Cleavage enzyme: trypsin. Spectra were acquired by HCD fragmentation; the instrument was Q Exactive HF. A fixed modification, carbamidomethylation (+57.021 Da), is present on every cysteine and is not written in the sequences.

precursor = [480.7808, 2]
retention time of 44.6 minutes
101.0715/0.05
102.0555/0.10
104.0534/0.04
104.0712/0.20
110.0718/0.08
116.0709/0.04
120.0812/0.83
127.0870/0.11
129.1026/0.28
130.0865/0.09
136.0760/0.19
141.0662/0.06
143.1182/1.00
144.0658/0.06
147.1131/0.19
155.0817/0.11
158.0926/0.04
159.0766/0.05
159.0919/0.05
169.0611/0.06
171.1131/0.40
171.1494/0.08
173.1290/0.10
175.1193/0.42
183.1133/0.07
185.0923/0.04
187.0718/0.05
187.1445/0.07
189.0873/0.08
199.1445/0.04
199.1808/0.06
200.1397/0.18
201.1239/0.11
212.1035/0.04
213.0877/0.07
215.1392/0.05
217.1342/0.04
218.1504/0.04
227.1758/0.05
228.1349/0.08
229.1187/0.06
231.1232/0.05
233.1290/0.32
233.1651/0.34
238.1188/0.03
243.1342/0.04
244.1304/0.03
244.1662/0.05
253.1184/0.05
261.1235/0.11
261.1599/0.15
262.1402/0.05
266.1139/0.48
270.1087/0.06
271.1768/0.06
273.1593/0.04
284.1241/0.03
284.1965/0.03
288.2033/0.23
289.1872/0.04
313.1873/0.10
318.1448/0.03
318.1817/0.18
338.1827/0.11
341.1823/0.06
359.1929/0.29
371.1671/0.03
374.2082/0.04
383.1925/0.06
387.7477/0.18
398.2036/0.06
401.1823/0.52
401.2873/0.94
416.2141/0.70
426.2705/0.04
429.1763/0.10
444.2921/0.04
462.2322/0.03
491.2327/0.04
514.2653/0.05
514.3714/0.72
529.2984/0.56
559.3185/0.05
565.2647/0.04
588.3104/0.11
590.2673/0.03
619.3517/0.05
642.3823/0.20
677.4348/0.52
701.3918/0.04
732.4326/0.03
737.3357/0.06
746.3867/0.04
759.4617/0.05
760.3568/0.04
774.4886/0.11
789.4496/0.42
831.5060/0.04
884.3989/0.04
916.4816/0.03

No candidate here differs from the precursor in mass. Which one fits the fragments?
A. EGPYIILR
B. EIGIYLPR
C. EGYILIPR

Answer: A

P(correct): 0.99
Fragment assignments: 102.0555 -> a(1); 136.0760 -> immonium Y; 158.0926 -> y(1)-NH3; 159.0766 -> a(2); 169.0611 -> b(2)-H2O; 175.1193 -> y(1); 187.0718 -> b(2); 266.1139 -> b(3)-H2O; 271.1768 -> y(2)-NH3; 284.1241 -> b(3); 288.2033 -> y(2); 318.1448 -> int GPY; 374.2082 -> int PYI; 387.7477 -> y(6)(2+); 401.2873 -> y(3); 429.1763 -> b(4)-H2O; 514.3714 -> y(4); 677.4348 -> y(5); 774.4886 -> y(6); 831.5060 -> y(7)